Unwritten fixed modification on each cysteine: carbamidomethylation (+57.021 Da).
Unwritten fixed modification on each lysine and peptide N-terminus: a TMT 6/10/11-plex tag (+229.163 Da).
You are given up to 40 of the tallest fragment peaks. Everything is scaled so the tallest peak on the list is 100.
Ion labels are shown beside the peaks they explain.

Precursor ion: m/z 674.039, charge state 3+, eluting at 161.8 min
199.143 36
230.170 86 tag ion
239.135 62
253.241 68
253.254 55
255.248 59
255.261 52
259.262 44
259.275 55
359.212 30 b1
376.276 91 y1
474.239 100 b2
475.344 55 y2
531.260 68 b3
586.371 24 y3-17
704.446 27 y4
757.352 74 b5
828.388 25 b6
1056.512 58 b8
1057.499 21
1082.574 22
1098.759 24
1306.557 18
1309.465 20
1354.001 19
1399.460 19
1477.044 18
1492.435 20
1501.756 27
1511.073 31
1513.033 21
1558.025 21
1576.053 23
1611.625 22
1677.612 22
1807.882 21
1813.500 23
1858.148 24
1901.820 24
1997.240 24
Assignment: EN[Deamidated]GPEALDLFTQVK (near certain, 99%)
Formula: C85[13C]8H148N18[15N]2O29; Cleavages seen: 9 of 13

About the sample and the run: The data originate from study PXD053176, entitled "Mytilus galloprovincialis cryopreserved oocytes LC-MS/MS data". Sample organism: Mytilus galloprovincialis. Recorded for this sample: material: oocytes; multiplexed conditions: seawater control, DMSO 1.5 M, ethylene glycol 1.5 M, each cryoprotectant with flash freezing or monitored slow freezing; fraction: 4. The digesting enzyme was trypsin. The mass spectrometer used for acquisition was LTQ Orbitrap Elite.